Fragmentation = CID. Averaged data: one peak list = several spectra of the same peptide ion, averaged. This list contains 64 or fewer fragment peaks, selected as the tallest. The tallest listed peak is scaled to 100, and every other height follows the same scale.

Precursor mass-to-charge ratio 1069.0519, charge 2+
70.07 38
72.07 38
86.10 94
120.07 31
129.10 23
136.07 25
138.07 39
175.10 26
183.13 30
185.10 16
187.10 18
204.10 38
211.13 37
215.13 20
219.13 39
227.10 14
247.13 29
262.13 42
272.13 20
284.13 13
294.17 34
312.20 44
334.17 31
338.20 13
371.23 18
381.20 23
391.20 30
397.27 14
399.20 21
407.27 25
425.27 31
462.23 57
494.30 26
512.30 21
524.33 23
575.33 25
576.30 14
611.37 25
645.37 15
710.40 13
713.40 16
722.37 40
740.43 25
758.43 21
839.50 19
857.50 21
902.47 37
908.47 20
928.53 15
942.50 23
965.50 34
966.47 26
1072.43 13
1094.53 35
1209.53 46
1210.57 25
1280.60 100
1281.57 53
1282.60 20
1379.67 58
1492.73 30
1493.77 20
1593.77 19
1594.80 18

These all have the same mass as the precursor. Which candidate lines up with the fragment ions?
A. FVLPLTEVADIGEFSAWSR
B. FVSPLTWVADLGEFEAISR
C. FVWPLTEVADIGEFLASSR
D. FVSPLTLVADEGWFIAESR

It is D, FVSPLTLVADEGWFIAESR. Matched b and y ions per candidate: 0 for A, 8 for B, 1 for C and 18 for D.

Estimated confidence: 99%
Peak assignments: 70.07 immonium P | 334.17 b3 | 391.20 y3 | 462.23 y4 | 575.33 y5 | 645.37 b6 | 722.37 y6 | 740.43 b7-H2O | 758.43 b7 | 839.50 b8-H2O | 857.50 b8 | 902.47 y16++ | 908.47 y7 | 928.53 b9 | 965.50 y8 | 1094.53 y9 | 1209.53 y10 | 1280.60 y11 | 1379.67 y12 | 1492.73 y13 | 1593.77 y14